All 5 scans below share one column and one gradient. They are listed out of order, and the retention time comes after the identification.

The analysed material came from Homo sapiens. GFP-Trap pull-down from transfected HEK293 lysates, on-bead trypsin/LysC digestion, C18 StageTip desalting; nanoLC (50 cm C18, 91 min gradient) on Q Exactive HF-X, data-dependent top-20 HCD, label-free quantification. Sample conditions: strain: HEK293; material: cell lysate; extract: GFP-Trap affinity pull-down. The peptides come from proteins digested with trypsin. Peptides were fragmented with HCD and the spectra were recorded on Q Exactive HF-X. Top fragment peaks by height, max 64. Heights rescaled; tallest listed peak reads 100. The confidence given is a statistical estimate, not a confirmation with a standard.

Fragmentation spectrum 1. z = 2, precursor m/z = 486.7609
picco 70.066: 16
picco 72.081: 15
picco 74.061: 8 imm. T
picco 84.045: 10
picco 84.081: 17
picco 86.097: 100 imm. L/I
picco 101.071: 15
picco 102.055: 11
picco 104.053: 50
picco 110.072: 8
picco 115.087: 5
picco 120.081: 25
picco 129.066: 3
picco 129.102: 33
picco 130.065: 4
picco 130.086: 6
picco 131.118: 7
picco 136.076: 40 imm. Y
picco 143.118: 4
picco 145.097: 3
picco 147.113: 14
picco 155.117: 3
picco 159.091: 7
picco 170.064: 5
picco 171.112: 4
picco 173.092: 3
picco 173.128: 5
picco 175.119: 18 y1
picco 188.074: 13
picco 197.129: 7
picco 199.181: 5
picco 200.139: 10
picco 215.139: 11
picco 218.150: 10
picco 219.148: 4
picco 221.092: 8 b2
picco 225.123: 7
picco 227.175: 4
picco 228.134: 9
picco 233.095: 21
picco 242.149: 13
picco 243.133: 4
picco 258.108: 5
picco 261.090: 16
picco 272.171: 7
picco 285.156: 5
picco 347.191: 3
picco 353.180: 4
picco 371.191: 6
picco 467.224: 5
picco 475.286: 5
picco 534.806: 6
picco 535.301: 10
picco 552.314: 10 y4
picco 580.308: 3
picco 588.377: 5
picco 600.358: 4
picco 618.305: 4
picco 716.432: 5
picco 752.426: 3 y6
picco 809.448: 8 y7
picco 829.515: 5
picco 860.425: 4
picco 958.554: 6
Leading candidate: YGSIYTLR
Conf.: near certain
Apparently also in the isolation window: MELQEIQLKEAK/3 at m/z 487.27, with 147.113 is y1 | 218.150 is y2 | 261.090 is b2 | 347.191 is y3 | 475.286 is y4 | 716.432 is y6 | 829.515 is y7 | 958.554 is y8
Recorded at 45.9 min

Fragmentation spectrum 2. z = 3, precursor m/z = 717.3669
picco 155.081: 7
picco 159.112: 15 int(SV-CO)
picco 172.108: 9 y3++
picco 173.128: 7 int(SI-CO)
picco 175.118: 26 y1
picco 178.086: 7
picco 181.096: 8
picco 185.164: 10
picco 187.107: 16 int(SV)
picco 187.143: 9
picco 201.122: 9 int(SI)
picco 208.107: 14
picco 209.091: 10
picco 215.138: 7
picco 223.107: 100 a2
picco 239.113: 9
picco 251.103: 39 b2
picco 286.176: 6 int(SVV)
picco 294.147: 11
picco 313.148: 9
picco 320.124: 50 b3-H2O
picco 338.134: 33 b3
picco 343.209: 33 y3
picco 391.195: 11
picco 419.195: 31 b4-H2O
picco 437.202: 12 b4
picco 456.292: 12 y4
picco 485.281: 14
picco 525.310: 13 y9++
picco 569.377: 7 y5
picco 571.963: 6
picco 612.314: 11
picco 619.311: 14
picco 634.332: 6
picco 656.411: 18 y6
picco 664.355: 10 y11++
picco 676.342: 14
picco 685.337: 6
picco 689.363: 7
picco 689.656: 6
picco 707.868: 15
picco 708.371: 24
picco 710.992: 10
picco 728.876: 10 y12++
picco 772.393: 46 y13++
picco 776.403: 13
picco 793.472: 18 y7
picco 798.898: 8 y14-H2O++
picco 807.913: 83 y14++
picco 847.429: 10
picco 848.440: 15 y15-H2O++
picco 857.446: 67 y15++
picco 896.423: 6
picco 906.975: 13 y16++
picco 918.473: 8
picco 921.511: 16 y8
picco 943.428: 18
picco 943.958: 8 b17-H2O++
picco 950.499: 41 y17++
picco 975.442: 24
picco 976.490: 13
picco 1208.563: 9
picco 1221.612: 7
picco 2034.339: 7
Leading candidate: SYSVVASEYDKQHSILPAR
Conf.: near certain
Recorded at 46.4 min

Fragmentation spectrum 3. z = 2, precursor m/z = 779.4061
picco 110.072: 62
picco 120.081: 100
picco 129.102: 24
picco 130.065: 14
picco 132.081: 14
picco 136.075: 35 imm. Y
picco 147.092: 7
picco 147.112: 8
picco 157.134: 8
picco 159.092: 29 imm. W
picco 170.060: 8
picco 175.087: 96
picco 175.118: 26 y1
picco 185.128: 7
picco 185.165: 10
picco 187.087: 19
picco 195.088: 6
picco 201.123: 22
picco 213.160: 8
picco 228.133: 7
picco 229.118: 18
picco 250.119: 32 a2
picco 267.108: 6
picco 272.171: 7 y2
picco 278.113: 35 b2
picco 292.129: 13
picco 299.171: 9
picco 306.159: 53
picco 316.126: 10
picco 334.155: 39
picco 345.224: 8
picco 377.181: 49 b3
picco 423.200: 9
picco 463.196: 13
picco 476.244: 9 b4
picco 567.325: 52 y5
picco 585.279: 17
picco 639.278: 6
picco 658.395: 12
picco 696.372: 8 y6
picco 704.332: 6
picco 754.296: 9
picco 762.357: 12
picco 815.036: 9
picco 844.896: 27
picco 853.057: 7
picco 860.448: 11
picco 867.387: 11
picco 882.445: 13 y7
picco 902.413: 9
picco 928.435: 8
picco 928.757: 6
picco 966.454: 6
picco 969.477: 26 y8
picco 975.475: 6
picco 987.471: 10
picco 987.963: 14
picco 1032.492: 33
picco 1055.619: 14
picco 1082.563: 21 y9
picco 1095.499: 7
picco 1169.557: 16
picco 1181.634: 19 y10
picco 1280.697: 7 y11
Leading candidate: NYVVLSWEPPTPR
Conf.: near certain
Apparently also in the isolation window: FWEVISDEHGIDPTGTYHGDSDLQLER/4 at m/z 779.86, with 334.155 is b2 | 463.196 is b3 | 860.448 is y7 | 975.475 is y8 | 1032.492 is y9 | 1169.557 is y10
Recorded at 73.7 min

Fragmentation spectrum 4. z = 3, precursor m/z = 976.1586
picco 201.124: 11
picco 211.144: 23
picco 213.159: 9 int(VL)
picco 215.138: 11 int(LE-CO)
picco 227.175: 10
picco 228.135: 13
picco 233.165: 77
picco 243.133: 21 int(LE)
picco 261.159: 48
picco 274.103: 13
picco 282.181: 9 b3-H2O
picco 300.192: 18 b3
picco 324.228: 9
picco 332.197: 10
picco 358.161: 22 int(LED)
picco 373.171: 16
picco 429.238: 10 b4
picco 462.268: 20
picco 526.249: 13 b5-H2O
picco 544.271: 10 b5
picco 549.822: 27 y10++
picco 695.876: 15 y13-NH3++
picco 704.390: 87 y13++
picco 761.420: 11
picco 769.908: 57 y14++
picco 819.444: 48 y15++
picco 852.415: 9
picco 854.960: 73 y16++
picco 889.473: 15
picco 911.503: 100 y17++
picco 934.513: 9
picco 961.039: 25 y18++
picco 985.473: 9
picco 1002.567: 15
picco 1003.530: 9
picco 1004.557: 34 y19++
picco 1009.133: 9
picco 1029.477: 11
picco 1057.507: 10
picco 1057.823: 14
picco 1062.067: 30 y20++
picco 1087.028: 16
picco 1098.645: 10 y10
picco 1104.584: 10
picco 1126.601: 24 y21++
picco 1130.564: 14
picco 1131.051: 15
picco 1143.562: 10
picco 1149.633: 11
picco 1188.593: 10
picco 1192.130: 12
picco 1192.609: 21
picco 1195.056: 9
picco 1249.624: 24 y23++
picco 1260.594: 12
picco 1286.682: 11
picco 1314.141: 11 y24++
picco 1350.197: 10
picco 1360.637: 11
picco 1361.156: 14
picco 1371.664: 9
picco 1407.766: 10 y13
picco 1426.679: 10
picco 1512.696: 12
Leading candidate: SVLEDMEDSVLAVMPPDIAAEAQALRR
Conf.: near certain
Recorded at 105.5 min

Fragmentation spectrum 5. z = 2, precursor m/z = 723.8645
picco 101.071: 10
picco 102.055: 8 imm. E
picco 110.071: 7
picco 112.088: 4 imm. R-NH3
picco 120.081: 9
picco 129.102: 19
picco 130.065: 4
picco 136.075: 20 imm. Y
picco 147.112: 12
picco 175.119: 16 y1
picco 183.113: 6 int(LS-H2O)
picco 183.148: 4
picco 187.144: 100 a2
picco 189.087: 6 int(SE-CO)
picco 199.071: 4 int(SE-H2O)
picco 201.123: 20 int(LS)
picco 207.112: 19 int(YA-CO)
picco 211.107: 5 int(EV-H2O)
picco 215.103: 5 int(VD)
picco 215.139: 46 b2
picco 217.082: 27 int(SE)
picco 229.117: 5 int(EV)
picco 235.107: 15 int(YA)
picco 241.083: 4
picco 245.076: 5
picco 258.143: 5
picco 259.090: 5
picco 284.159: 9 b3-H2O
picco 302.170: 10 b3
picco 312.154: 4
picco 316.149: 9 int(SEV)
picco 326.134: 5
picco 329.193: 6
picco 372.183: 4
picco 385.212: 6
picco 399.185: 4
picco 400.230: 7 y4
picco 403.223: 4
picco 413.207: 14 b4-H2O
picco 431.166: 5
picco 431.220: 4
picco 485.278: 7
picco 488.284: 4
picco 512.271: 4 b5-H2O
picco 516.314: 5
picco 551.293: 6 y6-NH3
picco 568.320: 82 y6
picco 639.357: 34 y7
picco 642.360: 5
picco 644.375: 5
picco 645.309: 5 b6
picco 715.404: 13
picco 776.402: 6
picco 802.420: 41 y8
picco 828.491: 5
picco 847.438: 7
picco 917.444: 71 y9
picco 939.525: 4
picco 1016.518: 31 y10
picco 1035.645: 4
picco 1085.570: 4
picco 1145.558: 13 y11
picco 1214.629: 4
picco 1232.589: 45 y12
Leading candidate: TLSEVDYAPAGPAR
Conf.: near certain
Recorded at 46.6 min